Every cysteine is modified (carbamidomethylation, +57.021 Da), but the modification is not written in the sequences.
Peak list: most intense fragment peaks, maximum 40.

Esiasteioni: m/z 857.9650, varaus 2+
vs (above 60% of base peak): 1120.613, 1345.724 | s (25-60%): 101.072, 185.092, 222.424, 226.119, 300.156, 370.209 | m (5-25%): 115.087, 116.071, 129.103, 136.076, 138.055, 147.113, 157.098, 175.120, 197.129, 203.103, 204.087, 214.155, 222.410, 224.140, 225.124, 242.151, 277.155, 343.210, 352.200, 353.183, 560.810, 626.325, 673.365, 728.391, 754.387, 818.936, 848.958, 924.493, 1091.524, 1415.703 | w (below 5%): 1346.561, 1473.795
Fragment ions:
175.120	y1
343.210	y3
626.325	y6
754.387	y7
924.493	y9
1120.613	y11
560.810	y11++
1345.724	y13
673.365	y13++
1473.795	y14
242.151	b2
370.209	b3
728.391	y14-H2O++
224.140	b2-H2O
225.124	b2-NH3
352.200	b3-H2O
353.183	b3-NH3
101.072	a1
214.155	a2
848.958	precursor-H2O++
197.129	internal PV
226.119	internal QP
Ranked matches: {"QLQPQPVAVQGPEPAR": "very strong, 99%"}
Modified residues: none; Chemical formula: C75H123N23O23; Calculated mass: 1713.9162 Da; Precursor mass error: -0.4 ppm; Intensity explained: 69%; Backbone bonds with an ion: 8 of 15; Observed mass: 1713.915 Da; Residues whose order the peaks leave open: Q1-L2, P4-Q5, P6-V7, A8-V9, G11-E13, P14-A15

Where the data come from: Material from Homo sapiens was analysed. The sample: material: bladder tissue; method: LC-MS/MS, Q Exactive HF. Ions fragmented via HCD.